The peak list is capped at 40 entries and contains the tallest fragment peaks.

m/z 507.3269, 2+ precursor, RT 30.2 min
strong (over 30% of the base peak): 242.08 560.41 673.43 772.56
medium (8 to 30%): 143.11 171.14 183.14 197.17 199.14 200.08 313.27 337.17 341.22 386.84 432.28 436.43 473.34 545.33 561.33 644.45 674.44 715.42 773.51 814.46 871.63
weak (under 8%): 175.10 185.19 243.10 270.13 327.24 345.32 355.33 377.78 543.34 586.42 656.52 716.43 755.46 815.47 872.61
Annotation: y4 = 473.34; y5 +S = 560.41; y6 +L = 673.43; y6 2+ = 337.17; y7 +V = 772.56; y7 2+ = 386.84; y8 +V = 871.63; b2 +AA = 143.11; b3 +V = 242.08; b4 +V = 341.22; y5-NH3 = 543.34; y6-NH3 = 656.52; y7-NH3 = 755.46; y7-H2O 2+ = 377.78; a4 = 313.27; y8 2+ or b5-H2O = 436.43; y5 13C = 561.33; y6 13C = 674.44; y7 13C = 773.51; y8 13C = 872.61
Candidates:
  AAVVLSGLRK [99%]
Modifications: none
Molecular formula: C45H84N14O12
Monoisotopic mass: 1012.6393 Da
Error: -0.1 ppm
Matched intensity: 69%
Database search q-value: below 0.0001

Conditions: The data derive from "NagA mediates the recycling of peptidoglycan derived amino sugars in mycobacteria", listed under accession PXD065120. The specimen is from Mycolicibacterium smegmatis. Sample details: material: whole cells; medium: Middlebrook 7H9; time: mid-exponential phase (OD600 0.8); genotype: nagA deletion mutant. The digest was prepared with trypsin. The peptides were measured on Orbitrap Fusion. Fragments were measured at unit resolution, so match them within 0.5 m/z.